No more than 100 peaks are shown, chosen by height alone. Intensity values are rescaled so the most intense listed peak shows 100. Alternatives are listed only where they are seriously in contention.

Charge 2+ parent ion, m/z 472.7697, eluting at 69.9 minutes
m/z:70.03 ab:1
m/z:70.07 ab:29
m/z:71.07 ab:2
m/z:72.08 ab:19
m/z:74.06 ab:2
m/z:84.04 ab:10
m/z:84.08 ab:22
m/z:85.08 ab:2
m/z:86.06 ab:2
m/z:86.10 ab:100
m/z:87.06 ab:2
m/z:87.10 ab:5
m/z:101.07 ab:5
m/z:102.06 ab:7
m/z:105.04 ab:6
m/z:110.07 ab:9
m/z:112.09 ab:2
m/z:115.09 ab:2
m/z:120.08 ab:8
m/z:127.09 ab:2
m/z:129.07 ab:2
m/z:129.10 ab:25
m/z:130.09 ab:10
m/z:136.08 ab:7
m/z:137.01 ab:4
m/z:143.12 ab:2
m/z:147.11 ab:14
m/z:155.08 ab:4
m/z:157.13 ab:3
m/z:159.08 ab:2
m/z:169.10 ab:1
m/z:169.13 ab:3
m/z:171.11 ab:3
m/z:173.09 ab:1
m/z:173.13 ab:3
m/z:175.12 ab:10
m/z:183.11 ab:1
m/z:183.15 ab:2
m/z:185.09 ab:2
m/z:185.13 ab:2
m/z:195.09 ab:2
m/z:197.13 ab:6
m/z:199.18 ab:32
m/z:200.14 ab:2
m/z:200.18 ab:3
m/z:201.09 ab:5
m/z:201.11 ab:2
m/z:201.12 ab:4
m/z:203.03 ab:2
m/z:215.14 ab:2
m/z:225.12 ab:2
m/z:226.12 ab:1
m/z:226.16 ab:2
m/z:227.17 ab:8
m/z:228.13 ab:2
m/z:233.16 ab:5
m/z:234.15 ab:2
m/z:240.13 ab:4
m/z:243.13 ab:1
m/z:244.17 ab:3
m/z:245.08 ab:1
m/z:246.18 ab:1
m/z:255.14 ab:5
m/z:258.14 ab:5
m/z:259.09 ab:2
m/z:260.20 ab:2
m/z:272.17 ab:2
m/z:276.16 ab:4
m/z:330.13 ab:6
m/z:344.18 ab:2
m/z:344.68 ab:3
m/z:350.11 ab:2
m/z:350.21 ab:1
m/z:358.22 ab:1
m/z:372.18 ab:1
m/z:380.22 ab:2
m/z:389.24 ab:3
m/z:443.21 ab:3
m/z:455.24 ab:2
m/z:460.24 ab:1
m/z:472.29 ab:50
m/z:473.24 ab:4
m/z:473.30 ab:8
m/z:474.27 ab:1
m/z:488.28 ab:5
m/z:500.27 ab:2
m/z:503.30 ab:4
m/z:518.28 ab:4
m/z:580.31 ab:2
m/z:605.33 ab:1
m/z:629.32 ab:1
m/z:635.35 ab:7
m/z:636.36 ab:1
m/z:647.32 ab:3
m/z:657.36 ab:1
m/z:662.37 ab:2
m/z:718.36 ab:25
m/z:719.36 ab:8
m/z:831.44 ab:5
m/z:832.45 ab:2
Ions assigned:
  147.11 y1 +K
  276.16 y2 +E
  389.24 y3 +I
  518.28 y4 +E
  647.32 y5 +E
  718.36 y6 +A
  831.44 y7 +L
  227.17 b2 +LL
  129.10 y1-18
  130.09 y1-17
  258.14 y2-18
  500.27 y4-18
  629.32 y5-18
  199.18 a2
  157.13 internal LA-28
  173.09 internal AE-28
  185.13 internal LA
  201.09 internal AE
  215.14 internal EI-28
  225.12 internal EI-18
  243.13 internal EI
  259.09 internal EE
  330.13 internal AEE
  372.18 internal EEI
  443.21 internal LAEE
  84.04 E-18 immonium
  84.08 K-17 immonium
  86.10 L/I immonium
  102.06 E immonium
  85.08 K-17 immonium M+1
  87.10 L/I immonium M+1
  200.18 a2 M+1
  719.36 y6 M+1
  832.45 y7 M+1
Interpretation: LLAEEIEK (0.99)
Molecular formula: C42H73N9O15; Backbone bonds with an ion: 7 of 7; Neutral mass: 943.525 Da; Stretches of unproven order: none

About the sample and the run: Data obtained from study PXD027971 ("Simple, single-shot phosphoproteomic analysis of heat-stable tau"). The study covers Macaca mulatta and Rattus norvegicus. Conditions of this sample: material: dorsolateral prefrontal cortex; time: 19.5 years of age; age group: aged, low tau phosphorylation; extract: heat-stable fraction, total lysate (unenriched). The proteins underwent trypsin digestion. Run on Q Exactive.